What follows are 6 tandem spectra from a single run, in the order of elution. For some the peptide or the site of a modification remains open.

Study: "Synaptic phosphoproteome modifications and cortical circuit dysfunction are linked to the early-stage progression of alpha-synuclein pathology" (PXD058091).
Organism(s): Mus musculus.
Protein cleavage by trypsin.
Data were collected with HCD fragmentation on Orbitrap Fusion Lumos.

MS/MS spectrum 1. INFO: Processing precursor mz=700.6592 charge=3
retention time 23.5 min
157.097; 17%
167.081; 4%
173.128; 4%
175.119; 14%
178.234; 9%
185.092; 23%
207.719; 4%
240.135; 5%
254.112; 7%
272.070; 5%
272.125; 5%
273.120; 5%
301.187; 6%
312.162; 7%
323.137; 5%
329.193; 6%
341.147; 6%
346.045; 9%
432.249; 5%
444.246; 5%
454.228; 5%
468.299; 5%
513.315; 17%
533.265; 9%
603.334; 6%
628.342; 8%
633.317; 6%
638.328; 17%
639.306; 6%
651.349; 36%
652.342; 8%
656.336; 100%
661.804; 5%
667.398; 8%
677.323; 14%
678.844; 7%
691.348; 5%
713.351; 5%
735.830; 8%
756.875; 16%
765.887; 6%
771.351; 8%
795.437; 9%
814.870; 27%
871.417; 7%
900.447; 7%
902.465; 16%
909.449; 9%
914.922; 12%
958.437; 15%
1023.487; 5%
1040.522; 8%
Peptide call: SPSSLSANVTSS(+79.97)PKGSPSSSR (confidence 0.70); SPSSLSANVTS(+79.97)SPKGSPSSSR (confidence 0.15); SPSSLSANVT(+79.97)SSPKGSPSSSR (confidence 0.10)
Positional isomers that this scan does not fully resolve.
Fragment annotation for the leading candidate:
- y1 +R, 175.12
- y5, 533.27
- y7 +GS, 677.32
- y9 +PK, 902.47
- y14²⁺, 735.83
- y15²⁺ +A, 771.35
- y16²⁺ +S, 814.87
- y17²⁺ +L, 871.42
- y18²⁺ +S, 914.92
- y19²⁺ +S, 958.44
- b2 +SP, 185.09
- b3 +S, 272.13
- y16-H3PO4²⁺, 765.89
- y19-H3PO4²⁺, 909.45
- b2-H2O, 167.08
- b3-H2O, 254.11
- b4-H2O, 341.15
- b5-H2O, 454.23
- a2, 157.10
- internal SAN, 273.12

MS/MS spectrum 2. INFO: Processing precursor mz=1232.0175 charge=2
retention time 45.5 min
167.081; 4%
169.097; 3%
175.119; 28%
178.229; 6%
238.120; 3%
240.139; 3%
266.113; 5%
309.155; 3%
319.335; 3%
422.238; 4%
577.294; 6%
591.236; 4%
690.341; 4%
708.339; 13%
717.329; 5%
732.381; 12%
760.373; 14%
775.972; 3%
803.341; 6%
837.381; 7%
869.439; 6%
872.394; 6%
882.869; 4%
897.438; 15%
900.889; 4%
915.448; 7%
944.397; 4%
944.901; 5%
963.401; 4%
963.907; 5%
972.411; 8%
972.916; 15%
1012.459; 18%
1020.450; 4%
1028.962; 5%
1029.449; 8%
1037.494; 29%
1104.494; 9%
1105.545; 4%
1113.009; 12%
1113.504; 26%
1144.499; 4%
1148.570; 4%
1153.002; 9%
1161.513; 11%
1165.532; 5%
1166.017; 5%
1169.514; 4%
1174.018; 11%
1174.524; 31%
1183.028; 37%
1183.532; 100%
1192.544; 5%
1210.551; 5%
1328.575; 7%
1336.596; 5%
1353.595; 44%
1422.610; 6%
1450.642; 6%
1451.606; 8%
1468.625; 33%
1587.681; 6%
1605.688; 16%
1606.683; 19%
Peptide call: AS(+79.97)PALGSGHHDGSGDSLEMSSLDR (confidence 0.98)
Precursor error: +1.4 ppm
Fragment annotation:
- y1 +R, 175.12
- y5, 577.29
- y6 +M, 708.34
- y7 +E, 837.38
- y9 +SL, 1037.49
- y13, 1353.60
- y14 +D, 1468.63
- y15 +H, 1605.69
- y15²⁺, 803.34
- y19²⁺, 972.41
- y20²⁺ +L, 1028.96
- y22²⁺ +PA, 1113.01
- y9-NH3, 1020.45
- y14-NH3, 1451.61
- y15-H2O, 1587.68
- y19-H2O²⁺, 963.40
- y19-NH3²⁺, 963.91
- y22-NH3²⁺, 1104.49
- b3-H3PO4, 238.12
- b4-H3PO4, 309.16
- b5-H3PO4, 422.24
- b9-H3PO4, 760.37
- b10-H3PO4, 897.44
- b11-H3PO4, 1012.46
- b15-H3PO4, 1328.58
- precursor-H3PO4²⁺, 1183.03
- internal PA, 169.10
- y19²⁺ 13C, 972.92
- y22²⁺ 13C, 1113.50
- precursor-H3PO4²⁺ 13C, 1183.53
- y15 13C, 1606.68

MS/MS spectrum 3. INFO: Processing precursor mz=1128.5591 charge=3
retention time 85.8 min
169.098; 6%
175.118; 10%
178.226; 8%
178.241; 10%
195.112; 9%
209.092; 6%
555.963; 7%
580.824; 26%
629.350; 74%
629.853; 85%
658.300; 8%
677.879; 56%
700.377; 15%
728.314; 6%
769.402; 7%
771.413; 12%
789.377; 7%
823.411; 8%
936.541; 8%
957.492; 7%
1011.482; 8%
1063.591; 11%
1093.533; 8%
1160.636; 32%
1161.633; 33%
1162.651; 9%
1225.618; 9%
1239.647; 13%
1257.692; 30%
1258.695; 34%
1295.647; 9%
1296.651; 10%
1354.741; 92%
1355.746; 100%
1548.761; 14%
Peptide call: APPSPHIAPSPWGPSS(+79.97)PTGQPPPGAQSSVVIFR (confidence 0.60); APPSPHIAPSPWGPS(+79.97)SPTGQPPPGAQSSVVIFR (confidence 0.20); APPSPHIAPS(+79.97)PWGPSSPTGQPPPGAQSSVVIFR (confidence 0.10); something unlisted (confidence 0.10)
Positional isomers that this scan does not fully resolve.
Fragment annotation for the leading candidate:
- y1 +R, 175.12
- y10, 1063.59
- y11 +P, 1160.64
- y11²⁺, 580.82
- y12 +P, 1257.69
- y12²⁺, 629.35
- y13 +P, 1354.74
- y13²⁺, 677.88
- b2 +AP, 169.10
- b7, 700.38
- b8 +A, 771.41
- b13, 1295.65
- b16-H3PO4, 1548.76
- b17-H3PO4²⁺, 823.41
- internal PP, 195.11
- y12²⁺ 13C, 629.85
- y11 13C, 1161.63
- y12 13C, 1258.70
- b13 13C, 1296.65
- y13 13C, 1355.75

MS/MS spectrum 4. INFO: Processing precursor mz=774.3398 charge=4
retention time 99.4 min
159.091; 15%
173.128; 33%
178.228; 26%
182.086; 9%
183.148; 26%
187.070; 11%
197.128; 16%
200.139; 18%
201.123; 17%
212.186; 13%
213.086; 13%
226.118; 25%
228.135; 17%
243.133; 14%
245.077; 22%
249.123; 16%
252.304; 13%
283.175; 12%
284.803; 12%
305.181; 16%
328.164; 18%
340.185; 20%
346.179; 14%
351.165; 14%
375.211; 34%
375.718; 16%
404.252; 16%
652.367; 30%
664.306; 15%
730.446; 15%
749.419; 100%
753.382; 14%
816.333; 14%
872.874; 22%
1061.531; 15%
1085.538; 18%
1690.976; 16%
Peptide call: MKES(+79.97)ETFSDSS(+79.97)PIEIIDEFPTFVSAK (confidence 0.15); MKESETFSDS(+79.97)S(+79.97)PIEIIDEFPTFVSAK (confidence 0.15); MKESETFS(+79.97)DSS(+79.97)PIEIIDEFPTFVSAK (confidence 0.10); MKESET(+79.97)FSDSS(+79.97)PIEIIDEFPTFVSAK (confidence 0.05); something unlisted (confidence 0.55)
Positional isomers that this scan does not fully resolve.
Fragment annotation for the leading candidate:
- y3 +SAK, 305.18
- y4 +V, 404.25
- y6 +TF, 652.37
- y7 +P, 749.42
- y7²⁺, 375.21
- y2-H2O, 200.14
- y2-NH3, 201.12
- internal FPT-H2O, 328.16
- internal PIE, 340.19
- internal FPT, 346.18

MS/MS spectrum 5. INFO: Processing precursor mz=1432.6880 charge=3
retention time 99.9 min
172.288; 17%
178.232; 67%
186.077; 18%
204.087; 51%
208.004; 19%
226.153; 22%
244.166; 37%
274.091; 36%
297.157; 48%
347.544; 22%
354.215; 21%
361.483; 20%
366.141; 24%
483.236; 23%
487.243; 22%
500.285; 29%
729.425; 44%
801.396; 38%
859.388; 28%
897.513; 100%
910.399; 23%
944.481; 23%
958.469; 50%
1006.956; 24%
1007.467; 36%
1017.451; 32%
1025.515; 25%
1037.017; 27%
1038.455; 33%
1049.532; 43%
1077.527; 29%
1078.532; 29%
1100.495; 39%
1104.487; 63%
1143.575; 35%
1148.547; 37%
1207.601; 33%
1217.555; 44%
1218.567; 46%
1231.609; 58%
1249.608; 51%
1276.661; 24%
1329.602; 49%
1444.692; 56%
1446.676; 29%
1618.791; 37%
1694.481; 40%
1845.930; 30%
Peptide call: LRTES(+79.97)IEEHATPNSAPAQWPGVSSLINLLSSAQDEDQPK (confidence 0.40); LRTESIEEHAT(+79.97)PNSAPAQWPGVSSLINLLSSAQDEDQPK (confidence 0.35); LRTESIEEHATPNS(+79.97)APAQWPGVSSLINLLSSAQDEDQPK (confidence 0.10); something unlisted (confidence 0.15)
Positional isomers that this scan does not fully resolve.
Fragment annotation for the leading candidate:
- y2 +PK, 244.17
- y4 +DQ, 487.24
- y7 +QDE, 859.39
- y9 +SA, 1017.45
- y10 +S, 1104.49
- y11 +L, 1217.56
- y13 +NL, 1444.69
- y20²⁺, 1049.53
- b4, 500.29
- b8, 1038.46
- b18²⁺, 1006.96
- b3-NH3, 354.22
- b9-H3PO4, 1077.53
- b10-H3PO4, 1148.55
- b11-H3PO4, 1249.61
- b11-H2O, 1329.60
- b15-H3PO4, 1618.79
- internal PAQ, 297.16
- internal PAQW, 483.24
- b9-H3PO4 13C, 1078.53
- y11 13C, 1218.57

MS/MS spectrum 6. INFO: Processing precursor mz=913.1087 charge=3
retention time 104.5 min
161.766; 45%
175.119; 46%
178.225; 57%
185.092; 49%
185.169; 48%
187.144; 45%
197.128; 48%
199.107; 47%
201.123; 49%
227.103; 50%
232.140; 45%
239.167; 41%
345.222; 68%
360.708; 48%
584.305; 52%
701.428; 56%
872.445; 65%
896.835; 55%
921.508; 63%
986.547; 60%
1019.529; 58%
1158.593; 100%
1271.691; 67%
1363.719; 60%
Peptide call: SSSS(+79.97)PELQTLQDILGDLGDKIDIGR (confidence 0.55); SS(+79.97)SSPELQTLQDILGDLGDKIDIGR (confidence 0.15); SSS(+79.97)SPELQTLQDILGDLGDKIDIGR (confidence 0.10); S(+79.97)SSSPELQTLQDILGDLGDKIDIGR (confidence 0.10)
Positional isomers that this scan does not fully resolve.
Fragment annotation for the leading candidate:
- y1 +R, 175.12
- y2 +G, 232.14
- y3 +I, 345.22
- y6 +KID, 701.43
- y9 +LGD, 986.55
- y11 +GD, 1158.59
- y12 +L, 1271.69
- y17²⁺, 921.51